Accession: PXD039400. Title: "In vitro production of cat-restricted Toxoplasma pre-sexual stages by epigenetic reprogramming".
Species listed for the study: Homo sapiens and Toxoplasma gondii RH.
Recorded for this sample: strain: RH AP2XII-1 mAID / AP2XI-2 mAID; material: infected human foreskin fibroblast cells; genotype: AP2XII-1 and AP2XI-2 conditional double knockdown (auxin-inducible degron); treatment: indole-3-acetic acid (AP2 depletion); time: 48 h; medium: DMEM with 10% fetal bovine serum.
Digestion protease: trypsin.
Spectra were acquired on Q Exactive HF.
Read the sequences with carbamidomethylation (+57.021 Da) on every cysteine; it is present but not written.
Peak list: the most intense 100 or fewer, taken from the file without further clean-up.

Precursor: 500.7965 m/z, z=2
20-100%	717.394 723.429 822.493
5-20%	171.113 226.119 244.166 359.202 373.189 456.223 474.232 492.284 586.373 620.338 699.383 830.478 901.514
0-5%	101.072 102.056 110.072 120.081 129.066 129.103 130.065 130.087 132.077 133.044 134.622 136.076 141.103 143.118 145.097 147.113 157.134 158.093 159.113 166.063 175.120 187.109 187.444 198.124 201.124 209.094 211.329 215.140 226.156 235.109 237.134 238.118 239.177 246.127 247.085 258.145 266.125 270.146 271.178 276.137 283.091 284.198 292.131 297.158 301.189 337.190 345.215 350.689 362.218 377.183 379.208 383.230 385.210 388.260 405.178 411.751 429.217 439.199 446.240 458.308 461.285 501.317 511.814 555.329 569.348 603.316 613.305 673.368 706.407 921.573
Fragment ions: 717.394 is y6; 474.232 is internal PQFT; 830.478 is y7; 359.202 is y6++; 699.383 is y6-H2O; 620.338 is y5; 373.189 is internal PQF; 226.119 is internal PQ; 492.284 is y4; 901.514 is y8; 244.166 is y2; 171.113 is b2; 345.215 is y3; 603.316 is y5-NH3; 143.118 is a2; 350.689 is y6-NH3++; 129.103 is y1-H2O; 147.113 is y1; 226.156 is y2-H2O; 120.081 is imm F; 198.124 is internal PQ-CO; 377.183 is internal QFT; 284.198 is b3; 130.087 is y1-NH3; 276.137 is internal QF; 101.072 is imm Q
Ranking:
1. VAIPQFTPK [confident, 99%]
Elemental formula: C48H77N11O12
Calculated mass: 999.5753 Da